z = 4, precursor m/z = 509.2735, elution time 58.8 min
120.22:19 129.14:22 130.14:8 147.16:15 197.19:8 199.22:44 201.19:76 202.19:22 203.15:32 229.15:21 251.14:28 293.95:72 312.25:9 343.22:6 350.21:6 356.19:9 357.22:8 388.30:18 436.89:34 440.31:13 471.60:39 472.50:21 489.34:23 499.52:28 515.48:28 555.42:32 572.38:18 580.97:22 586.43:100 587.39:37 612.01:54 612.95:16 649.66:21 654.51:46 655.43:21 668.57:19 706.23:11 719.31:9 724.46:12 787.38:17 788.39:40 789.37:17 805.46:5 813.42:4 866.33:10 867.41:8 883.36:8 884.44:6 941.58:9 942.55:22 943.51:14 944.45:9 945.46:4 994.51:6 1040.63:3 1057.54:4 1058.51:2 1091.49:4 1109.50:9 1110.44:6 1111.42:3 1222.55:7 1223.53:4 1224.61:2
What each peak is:
147.16,y1+
388.30,y3+
489.34,y4+
586.43,y5+
293.95,y5++
350.21,y6++
1040.63,y9+
719.31,b6+
866.33,b7+
994.51,b8+
1109.50,b9+
555.42,b9++
1222.55,b10+
612.01,b10++
668.57,b11++
129.14,y1-H2O+
1091.49,b9-H2O+
251.14,a2+
120.22,immonium F
587.39,y5+ iso1
1110.44,b9+ iso1
1223.53,b10+ iso1
Possible peptides:
1. FMSHSEFKDLILPTIQK: 99%
Modified residues: none | Formula: C94H148N22O26S | Calculated monoisotopic mass: 2033.0656 Da | Error: -0.3 ppm | Protein match: Stalled ribosome sensor GCN1 (Gcn1, E9PVA8) | Protein positions: 252-268 | Organism: Mus musculus

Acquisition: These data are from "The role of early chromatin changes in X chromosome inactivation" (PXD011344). Species: Mus musculus. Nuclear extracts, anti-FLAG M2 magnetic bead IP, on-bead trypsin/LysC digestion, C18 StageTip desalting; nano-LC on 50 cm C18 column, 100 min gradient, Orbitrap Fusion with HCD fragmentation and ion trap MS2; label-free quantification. Protease used: trypsin. Run on Orbitrap Fusion, fragmented with HCD. Fragments were measured at unit resolution, so match them within 0.5 m/z.